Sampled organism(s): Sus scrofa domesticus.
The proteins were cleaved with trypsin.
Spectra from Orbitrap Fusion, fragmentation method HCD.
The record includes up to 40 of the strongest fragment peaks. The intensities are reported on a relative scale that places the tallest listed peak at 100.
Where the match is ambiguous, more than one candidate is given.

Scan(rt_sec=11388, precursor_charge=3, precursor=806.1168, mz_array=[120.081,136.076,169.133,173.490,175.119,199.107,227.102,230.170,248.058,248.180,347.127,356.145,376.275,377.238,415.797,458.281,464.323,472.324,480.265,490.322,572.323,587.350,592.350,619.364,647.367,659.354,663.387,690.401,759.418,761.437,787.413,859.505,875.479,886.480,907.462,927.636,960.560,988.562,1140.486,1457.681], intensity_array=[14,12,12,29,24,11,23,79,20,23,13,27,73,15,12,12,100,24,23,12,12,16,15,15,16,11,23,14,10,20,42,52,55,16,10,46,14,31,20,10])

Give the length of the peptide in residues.
Residue count: 18.

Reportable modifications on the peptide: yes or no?
Yes, specifically a TMT 6/10/11-plex tag on the N-terminus and a TMT 6/10/11-plex tag on K18.

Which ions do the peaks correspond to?
376.275,y1 +K[+229.1629]
592.350,y3 +TD
663.387,y4 +A
859.505,y6 +PV
960.560,y7 +T
480.265,b2 +[+229.1629]-SY
690.401,b4 +PI
761.437,b5 +A
875.479,b6 +N
988.562,b7 +I
356.145,internal-PEE
136.076,imm. Y
230.170,tag ion

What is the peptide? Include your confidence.
[+229.1629]-SYPIANIPEELTPVATDK[+229.1629]
Confidence: 99%

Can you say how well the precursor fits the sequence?
The calculated value is m/z 806.1174, and the resulting error is -0.7 ppm.

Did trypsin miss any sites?
None present.

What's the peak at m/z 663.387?
The signal at m/z 663.387 corresponds to y4, namely the last 4 residues (ATDK), charge 1+.